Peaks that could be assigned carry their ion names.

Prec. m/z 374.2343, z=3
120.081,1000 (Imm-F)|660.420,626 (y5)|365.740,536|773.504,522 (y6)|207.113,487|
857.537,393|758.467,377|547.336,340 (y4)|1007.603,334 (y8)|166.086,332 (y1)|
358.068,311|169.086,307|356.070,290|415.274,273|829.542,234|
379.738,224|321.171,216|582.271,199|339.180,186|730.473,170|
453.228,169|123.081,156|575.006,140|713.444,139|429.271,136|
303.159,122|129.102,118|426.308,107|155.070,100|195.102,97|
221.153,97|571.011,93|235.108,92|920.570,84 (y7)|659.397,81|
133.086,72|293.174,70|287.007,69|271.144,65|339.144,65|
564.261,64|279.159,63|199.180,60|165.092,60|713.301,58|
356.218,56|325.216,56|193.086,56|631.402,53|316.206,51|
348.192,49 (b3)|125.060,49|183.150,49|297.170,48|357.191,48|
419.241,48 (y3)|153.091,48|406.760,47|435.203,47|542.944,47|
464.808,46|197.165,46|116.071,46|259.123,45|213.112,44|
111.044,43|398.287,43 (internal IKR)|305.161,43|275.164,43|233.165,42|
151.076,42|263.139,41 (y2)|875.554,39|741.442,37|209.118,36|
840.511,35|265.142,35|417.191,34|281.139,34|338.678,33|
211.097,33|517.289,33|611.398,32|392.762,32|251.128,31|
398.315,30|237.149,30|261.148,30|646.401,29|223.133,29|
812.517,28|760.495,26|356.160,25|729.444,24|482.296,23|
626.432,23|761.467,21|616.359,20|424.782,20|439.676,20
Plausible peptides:
1. ISFIIKRPF (prob. 0.99)
Theoretical neutral mass: 1119.6805 Da | Share of listed intensity explained: 29% | Organism: Homo sapiens | Residues the ladder does not order: none

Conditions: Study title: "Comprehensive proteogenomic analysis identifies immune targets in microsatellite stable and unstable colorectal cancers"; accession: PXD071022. Sample species: Homo sapiens. Conditions of this sample: material: primary tumor tissue (colon); clinical group: colorectal adenocarcinoma; extract: HLA class I peptides (W6/32 immunoprecipitation). Which protease was used? None; the peptides were measured undigested. Data were collected on Orbitrap Ascend.